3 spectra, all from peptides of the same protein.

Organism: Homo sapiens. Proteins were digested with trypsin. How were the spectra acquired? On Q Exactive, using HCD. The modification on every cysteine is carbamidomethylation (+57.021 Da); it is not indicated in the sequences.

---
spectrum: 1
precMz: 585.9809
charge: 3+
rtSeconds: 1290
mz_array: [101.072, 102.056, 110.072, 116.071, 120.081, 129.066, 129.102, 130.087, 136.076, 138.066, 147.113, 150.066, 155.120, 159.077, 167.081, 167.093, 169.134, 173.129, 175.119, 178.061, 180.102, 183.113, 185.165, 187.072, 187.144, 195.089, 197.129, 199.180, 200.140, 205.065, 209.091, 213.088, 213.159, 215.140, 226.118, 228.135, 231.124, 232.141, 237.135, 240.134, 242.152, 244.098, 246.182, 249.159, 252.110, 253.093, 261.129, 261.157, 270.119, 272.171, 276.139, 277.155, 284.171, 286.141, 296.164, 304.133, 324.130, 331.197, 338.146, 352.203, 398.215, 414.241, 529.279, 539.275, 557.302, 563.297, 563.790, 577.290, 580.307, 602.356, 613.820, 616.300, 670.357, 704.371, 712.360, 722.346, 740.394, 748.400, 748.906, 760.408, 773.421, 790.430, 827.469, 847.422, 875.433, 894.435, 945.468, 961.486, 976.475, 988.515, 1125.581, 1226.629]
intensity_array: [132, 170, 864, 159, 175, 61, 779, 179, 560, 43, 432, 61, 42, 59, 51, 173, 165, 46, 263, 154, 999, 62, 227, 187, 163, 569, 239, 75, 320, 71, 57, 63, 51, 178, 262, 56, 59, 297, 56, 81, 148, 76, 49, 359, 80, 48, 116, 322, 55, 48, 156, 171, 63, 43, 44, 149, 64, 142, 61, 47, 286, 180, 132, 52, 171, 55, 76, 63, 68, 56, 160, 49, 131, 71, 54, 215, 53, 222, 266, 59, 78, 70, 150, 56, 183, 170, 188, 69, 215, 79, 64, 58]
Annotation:
imm. H	110.072
imm. F	120.081
y1-H2O	129.102
y1-NH3	130.087
y1	147.113
b2-CH4SO	197.129
b2	261.129
y2	261.157
internal M[+15.9949]GV	304.133
y3	398.215
y9++	563.297
p-NH3+++	580.307
y10++	613.820
y11++	670.357
b13++	748.400
b13++ 13C	748.906
y6	760.408
y7	875.433
y8	988.515
y9	1125.581
y10	1226.629
What it could be: {"IM[+15.9949]GVLTHLDSFKHNK": 0.99}

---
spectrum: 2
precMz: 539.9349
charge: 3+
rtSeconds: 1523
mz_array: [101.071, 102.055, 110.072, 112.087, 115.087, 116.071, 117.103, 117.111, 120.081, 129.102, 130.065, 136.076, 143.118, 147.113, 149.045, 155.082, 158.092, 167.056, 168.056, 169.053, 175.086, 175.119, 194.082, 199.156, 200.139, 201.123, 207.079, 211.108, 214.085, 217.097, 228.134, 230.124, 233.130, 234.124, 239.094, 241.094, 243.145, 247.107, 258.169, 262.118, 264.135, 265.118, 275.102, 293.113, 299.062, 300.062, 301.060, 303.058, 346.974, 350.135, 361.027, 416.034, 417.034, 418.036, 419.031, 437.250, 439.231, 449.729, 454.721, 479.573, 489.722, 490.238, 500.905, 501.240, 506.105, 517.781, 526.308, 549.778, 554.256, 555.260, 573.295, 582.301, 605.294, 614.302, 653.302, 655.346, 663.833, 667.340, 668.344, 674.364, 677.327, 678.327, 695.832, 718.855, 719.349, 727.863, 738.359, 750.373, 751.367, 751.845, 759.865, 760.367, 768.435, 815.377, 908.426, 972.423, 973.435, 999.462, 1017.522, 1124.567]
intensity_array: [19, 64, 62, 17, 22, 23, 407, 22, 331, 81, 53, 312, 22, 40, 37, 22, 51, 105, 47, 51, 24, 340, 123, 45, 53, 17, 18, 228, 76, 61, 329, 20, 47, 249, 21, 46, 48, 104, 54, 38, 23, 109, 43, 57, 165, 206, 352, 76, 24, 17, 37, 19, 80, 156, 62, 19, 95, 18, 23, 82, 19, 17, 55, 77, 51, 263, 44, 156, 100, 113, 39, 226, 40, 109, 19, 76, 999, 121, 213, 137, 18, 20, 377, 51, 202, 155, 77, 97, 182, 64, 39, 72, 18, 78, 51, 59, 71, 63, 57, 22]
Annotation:
imm. Q	101.071
imm. E	102.055
imm. R-NH3	112.087
imm. F	120.081
imm. Y	136.076
y1-NH3	158.092
y1	175.119
a2	200.139
b2-NH3	211.108
b2	228.134
internal YEG	350.135
y3	437.250
internal EGFR	490.238
y9-CH4SO++	517.781
y9++	549.778
y10-CH4SO++	582.301
y10-H2O++	605.294
y10++	614.302
y11-CH4SO++	663.833
y6-CH4SO	674.364
y11++	695.832
y12-CH4SO++	727.863
y6	738.359
y12++	759.865
What it could be: {"VQYEGFRPGM[+15.9949]YVR": 0.99}

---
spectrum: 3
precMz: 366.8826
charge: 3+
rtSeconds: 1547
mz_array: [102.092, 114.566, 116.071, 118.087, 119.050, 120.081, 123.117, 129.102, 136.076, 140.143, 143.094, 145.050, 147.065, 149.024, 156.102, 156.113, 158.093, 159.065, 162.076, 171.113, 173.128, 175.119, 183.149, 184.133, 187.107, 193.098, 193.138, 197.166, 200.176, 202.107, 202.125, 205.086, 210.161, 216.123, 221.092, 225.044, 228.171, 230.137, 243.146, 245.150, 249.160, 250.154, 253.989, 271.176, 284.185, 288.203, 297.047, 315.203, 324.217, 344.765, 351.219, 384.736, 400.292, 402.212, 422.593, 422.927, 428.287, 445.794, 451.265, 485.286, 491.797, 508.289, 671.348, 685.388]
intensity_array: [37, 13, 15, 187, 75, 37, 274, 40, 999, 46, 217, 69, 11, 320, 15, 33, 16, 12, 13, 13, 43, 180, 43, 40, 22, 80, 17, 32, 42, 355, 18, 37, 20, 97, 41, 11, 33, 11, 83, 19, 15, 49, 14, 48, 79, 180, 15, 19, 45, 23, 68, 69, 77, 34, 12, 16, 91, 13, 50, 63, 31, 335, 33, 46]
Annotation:
imm. Y	136.076
y1-NH3	158.093
y1	175.119
internal VS	187.107
internal YG-CO	193.098
a2	200.176
b2-H2O	210.161
internal YG	221.092
b2	228.171
y2-NH3	271.176
y2	288.203
b3	315.203
a4	400.292
b4	428.287
y3	451.265
y4	508.289
y5	671.348
What it could be: {"KVSLYGYLR": 0.99}

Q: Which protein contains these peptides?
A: Ribosome biogenesis protein BMS1 homolog (BMS1, Q14692).

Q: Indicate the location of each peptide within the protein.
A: IMGVLTHLDSFKHNK (179-193), KVSLYGYLR (279-287), VQYEGFRPGMYVR (875-887).

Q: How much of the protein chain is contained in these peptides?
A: 37 of 1282 amino acid residues (3%).